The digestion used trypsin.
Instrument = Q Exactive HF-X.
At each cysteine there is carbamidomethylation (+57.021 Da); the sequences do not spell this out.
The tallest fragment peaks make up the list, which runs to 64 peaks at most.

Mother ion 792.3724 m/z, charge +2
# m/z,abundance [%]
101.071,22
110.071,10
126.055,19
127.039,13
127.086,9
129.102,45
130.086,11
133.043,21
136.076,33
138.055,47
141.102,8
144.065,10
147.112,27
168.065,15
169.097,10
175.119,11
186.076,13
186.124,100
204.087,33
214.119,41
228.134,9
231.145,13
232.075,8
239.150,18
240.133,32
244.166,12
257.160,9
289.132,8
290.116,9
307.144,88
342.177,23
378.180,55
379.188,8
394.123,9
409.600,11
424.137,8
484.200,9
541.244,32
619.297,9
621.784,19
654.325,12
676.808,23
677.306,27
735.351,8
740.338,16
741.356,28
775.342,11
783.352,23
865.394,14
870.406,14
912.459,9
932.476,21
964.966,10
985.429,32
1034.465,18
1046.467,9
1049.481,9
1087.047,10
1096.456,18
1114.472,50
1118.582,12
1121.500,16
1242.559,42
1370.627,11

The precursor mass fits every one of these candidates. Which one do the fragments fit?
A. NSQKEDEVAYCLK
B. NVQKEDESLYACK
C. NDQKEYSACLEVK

B; NVQKEDESLYACK.

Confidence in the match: very strong
Matched peaks: 101.071 (imm Q), 129.102 (y1-18), 130.086 (y1-17), 133.043 (imm C(cam)), 136.076 (imm Y), 147.112 (y1), 186.124 (a2), 214.119 (b2), 228.134 (int VQ), 232.075 (int AC), 257.160 (int QK), 289.132 (y2-18), 290.116 (y2-17), 307.144 (y2), 342.177 (b3), 378.180 (y3), 541.244 (y4), 621.784 (y10^2+), 654.325 (y5), 676.808 (y11-18^2+), 677.306 (y11-17^2+), 735.351 (y12^2+), 741.356 (y6), 870.406 (y7), 985.429 (y8), 1096.456 (y9-18), 1114.472 (y9), 1242.559 (y10), 1370.627 (y11)